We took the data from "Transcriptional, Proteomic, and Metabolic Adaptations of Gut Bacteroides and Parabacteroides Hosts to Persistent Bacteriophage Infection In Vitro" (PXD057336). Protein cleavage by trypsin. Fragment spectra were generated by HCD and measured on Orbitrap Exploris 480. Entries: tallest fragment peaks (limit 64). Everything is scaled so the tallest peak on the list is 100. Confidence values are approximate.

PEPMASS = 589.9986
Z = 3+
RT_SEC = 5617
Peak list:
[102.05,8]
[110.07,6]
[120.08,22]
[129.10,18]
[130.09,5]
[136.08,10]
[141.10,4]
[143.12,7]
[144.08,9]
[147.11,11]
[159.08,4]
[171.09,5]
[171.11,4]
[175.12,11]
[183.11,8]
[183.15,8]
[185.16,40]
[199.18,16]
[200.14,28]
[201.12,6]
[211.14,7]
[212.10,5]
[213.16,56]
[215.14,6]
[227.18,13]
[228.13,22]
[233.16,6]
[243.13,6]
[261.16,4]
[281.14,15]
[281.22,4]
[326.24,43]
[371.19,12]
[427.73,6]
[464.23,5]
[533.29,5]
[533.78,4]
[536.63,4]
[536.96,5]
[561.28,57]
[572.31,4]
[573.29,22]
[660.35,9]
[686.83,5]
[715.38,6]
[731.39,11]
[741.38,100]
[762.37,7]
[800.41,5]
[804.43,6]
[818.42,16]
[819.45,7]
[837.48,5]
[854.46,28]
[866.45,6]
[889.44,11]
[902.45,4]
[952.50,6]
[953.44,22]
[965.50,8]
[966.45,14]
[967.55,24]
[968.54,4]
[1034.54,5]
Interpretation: INPLIGATGLSAVPMASR, 90%
PTMs: none | Observed mass: 1766.974 Da | Stretches of unproven order: I1-N2, P3-G9, M15-S17
Peak annotations: 175.12 -> y1 +R | 464.23 -> y4 +MAS | 561.28 -> y5 +P | 281.14 -> y5^2 | 660.35 -> y6 +V | 731.39 -> y7 +A | 818.42 -> y8 +S | 228.13 -> b2 +IN | 837.48 -> b9 | 800.41 -> y8-H2O | 200.14 -> a2
Looks chimeric with: VLILPAPAEEK (2+, m/z 590.35): 147.11 -> y1 | 213.16 -> b2 | 326.24 -> b3 | 573.29 -> y5 | 741.38 -> y7 | 854.46 -> y8